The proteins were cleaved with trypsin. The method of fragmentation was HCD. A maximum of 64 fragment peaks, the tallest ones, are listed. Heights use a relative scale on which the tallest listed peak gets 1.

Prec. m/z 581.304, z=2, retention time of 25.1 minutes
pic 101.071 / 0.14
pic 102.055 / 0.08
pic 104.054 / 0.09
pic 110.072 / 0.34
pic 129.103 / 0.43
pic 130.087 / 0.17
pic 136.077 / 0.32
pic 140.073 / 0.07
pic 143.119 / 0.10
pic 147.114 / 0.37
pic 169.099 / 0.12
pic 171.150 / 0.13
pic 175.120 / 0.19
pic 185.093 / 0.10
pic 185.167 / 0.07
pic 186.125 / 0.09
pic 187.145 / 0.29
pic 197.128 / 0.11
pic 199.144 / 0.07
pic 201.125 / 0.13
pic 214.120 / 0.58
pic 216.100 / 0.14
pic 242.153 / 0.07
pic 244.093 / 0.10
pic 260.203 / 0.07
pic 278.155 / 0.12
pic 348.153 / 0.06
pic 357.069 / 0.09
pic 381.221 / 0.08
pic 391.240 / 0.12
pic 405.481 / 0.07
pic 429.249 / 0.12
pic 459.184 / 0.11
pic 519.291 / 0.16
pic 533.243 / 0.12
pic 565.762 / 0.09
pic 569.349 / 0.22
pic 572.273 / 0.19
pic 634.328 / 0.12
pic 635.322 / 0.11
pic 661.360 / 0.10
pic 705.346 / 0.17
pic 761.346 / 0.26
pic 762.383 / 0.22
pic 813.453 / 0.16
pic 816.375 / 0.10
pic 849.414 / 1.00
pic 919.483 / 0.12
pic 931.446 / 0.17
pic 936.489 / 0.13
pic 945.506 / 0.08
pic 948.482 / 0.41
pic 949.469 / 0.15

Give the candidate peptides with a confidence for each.
GGVVSQDQLMK
Match probability: 0.99

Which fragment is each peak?
849.41 y7+, 214.12 b3+, 129.10 y1-H2O+, 948.48 y8+, 147.11 y1+, 762.38 y6+, 130.09 y1-NH3+, 931.45 y8-NH3+, 519.29 y4+, 101.07 immonium Q, 634.33 y5+, 278.16 y2+, 391.24 y3+, 459.18 SQDQ internal, 104.05 immonium M, 186.13 a3+